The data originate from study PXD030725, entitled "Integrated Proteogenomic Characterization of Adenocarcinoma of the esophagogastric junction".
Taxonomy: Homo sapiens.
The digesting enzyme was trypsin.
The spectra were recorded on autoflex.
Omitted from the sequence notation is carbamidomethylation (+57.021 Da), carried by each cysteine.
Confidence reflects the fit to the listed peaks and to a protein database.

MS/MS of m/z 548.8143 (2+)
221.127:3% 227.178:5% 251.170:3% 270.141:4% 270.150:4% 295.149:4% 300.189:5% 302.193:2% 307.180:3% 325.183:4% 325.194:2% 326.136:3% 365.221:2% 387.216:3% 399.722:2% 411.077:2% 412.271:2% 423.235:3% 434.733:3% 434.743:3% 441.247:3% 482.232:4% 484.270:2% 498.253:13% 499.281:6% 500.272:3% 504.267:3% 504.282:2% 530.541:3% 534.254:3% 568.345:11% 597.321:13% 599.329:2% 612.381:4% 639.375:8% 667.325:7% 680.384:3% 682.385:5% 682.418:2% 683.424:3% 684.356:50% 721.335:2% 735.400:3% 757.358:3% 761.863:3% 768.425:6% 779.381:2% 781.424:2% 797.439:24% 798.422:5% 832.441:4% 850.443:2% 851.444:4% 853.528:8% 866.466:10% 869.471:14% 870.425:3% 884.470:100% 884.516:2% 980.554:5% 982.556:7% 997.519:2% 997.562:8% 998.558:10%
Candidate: VLSLSVWHR
Match confidence: near certain, 99%
Chemical formula: C51H81N15O12; Calculated mass: 1095.6189 Da; Bond coverage: 6 of 8; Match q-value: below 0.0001; Source protein: Synaptotagmin-like protein 1 (SYTL1, Q8IYJ3); Protein positions: 347-355; Observed mass: 1095.614 Da; Order taken from the database: W7-R9
Fragment assignments: 295.149 is y2-NH3; 300.189 is b3; 498.253 is y3; 499.281 is y8²⁺; 597.321 is y4; 667.325 is y5-NH3; 684.356 is y5; 797.439 is y6; 866.466 is y7-H2O; 884.470 is y7; 997.562 is y8